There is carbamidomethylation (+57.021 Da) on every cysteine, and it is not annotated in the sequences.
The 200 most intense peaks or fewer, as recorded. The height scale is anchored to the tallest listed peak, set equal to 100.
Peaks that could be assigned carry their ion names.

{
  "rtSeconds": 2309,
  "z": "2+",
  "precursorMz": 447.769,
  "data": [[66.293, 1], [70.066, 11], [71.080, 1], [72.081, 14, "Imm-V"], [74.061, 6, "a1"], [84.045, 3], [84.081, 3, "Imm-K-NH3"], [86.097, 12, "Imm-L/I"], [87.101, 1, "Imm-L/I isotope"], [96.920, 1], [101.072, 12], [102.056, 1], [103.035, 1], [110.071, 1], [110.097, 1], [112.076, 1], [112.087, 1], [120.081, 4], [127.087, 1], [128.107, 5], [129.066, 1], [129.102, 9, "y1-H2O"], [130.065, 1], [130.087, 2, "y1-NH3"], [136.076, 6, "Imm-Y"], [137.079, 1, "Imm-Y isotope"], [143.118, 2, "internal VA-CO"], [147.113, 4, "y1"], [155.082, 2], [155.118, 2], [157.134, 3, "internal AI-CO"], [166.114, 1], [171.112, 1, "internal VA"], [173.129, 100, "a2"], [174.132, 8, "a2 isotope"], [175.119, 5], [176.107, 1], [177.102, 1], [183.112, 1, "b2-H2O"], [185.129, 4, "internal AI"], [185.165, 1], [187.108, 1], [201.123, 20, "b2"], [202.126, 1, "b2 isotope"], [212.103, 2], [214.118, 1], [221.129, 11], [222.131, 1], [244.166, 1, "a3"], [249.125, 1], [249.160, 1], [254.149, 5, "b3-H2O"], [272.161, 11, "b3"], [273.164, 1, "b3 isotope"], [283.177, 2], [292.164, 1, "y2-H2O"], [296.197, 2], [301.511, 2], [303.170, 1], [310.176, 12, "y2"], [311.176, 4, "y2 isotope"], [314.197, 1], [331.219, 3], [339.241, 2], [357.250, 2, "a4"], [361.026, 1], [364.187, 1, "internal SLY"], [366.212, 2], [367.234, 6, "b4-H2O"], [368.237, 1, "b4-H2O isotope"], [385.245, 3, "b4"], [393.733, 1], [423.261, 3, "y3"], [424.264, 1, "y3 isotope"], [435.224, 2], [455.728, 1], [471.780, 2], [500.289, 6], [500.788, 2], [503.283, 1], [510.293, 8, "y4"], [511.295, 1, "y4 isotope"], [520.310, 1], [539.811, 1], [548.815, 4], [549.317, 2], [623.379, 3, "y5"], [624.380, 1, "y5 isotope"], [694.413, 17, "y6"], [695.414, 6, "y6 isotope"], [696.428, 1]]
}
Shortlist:
* TVAISLYK (confident, 99%)
Mods: none; Matched intensity: 72%; Bonds covered: 6 of 7; From protein: Anti-sigma regulatory factor (OGH68_24530, A0ABY6IDR0); Protein's organism: Streptomyces peucetius; Residues whose order the peaks leave open: T1-V2

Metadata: Derived from Streptomyces peucetius subsp. caesius. The proteins were cleaved with trypsin. Measured on Q Exactive HF (HCD).